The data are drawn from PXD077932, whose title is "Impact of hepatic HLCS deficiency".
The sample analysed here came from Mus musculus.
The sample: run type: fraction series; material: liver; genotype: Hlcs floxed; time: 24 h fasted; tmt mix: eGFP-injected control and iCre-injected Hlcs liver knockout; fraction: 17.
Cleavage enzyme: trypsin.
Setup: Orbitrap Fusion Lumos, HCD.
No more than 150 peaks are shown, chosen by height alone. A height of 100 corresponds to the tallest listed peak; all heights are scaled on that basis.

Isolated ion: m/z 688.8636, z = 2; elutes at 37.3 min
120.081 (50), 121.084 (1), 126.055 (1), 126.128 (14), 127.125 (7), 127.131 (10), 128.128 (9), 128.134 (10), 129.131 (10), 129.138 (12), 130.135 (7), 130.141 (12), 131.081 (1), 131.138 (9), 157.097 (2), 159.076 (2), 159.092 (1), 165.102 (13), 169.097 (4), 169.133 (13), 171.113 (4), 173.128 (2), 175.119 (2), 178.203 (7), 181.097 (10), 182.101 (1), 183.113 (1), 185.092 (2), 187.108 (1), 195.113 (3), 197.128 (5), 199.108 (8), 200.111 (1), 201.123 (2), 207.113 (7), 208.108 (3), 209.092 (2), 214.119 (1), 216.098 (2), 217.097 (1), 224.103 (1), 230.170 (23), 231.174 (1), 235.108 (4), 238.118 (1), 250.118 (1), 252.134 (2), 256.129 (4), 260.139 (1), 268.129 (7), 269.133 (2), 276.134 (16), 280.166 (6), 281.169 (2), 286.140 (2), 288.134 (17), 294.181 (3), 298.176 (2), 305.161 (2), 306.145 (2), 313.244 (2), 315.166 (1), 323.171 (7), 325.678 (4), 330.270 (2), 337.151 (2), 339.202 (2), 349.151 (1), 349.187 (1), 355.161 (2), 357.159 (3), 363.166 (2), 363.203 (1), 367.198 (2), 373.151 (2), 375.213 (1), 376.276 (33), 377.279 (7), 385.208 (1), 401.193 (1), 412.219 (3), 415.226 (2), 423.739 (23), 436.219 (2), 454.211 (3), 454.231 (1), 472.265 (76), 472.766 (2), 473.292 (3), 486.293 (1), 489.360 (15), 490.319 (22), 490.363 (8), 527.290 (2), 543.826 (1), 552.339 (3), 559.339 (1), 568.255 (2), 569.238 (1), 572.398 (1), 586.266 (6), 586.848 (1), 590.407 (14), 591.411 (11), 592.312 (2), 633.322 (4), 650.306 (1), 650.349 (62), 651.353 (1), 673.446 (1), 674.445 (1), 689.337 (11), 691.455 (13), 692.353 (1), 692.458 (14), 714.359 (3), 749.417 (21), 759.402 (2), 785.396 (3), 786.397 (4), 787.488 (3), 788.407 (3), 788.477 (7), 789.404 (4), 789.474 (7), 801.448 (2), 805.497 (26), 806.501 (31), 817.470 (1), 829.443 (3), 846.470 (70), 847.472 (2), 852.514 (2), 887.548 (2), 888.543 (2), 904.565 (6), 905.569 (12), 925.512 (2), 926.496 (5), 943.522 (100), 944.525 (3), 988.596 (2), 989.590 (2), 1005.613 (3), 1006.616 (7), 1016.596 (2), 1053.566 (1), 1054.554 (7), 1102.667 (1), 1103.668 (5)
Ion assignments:
y6 943.52
y6++ 472.27
y5 846.47
y3 650.35
imm. F 120.08
y1 376.28
y5++ 423.74
intact tag 230.17
y2 490.32
y4 749.42
b3-H2O 288.13
int(FQ) 276.13
reporter ion 126.13
int(PV-CO) 169.13
reporter ion 129.14
reporter ion 130.14
reporter ion 127.13
reporter ion 128.13
reporter ion 129.13
reporter ion 131.14
reporter ion 128.13
int(SF-CO) 207.11
reporter ion 130.14
reporter ion 127.13
y7-NH3 1054.55
y1 M+1 377.28
int(QPP) 323.17
int(PV) 197.13
y6-NH3 926.50
int(SF) 235.11
y3-NH3 633.32
int(PPV) 294.18
y2-NH3 473.29
int(PP) 195.11
int(PVC(+57.02)) 357.16
y6 M+1 944.53
int(PPVC(+57.02)) 454.21
y5-NH3 829.44
int(PPVC(+57.02)N) 568.26
int(SFQ) 363.17
b3 306.15
y5-NH3++ 415.23
y6++ M+1 472.77
y5 M+1 847.47
b2 159.08
y3 M+1 651.35
intact tag M+1 231.17
imm. F M+1 121.08
int(SF-H2O) 217.10
Assignment: ASFQPPVC(+57.02)NK(+229.16), probability 99%
Calculated mass: 1375.7121 Da
Error: +0.4 ppm
Share of listed intensity explained: 65%
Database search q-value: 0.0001
From protein: 3-hydroxyanthranilate 3,4-dioxygenase (Haao, Q78JT3)
Location: 16-25
Taxon: Mus musculus
Order not shown by the fragments: A1-S2